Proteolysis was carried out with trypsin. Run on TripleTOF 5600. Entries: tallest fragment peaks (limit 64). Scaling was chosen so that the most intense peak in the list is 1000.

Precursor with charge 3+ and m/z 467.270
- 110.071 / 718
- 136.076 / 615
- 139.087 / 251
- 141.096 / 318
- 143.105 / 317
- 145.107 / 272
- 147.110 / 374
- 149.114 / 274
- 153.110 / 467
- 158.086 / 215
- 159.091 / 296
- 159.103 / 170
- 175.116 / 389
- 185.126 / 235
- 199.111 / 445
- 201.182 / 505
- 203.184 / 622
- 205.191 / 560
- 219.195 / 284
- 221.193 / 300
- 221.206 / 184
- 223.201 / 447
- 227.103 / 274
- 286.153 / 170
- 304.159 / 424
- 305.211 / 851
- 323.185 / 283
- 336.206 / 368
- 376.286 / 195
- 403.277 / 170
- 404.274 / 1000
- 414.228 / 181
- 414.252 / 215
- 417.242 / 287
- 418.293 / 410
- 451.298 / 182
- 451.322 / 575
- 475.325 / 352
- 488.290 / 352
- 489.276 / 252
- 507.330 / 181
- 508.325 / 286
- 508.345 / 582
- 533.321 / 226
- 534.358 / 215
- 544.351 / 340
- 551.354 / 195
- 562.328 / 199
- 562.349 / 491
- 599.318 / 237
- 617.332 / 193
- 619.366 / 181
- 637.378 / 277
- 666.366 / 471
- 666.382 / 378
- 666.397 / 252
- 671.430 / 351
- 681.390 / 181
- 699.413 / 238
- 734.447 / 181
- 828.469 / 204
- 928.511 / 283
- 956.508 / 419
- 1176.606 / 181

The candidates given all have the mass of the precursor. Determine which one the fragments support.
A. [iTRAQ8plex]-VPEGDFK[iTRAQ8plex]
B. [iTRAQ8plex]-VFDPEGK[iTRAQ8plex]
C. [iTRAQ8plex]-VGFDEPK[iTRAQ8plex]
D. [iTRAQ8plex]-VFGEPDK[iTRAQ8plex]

Choice B, [iTRAQ8plex]-VFDPEGK[iTRAQ8plex].

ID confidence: 99%
Ions assigned: 451.32 y1, 508.35 y2, 734.45 y4, 551.35 b2, 666.38 b3, 376.29 a1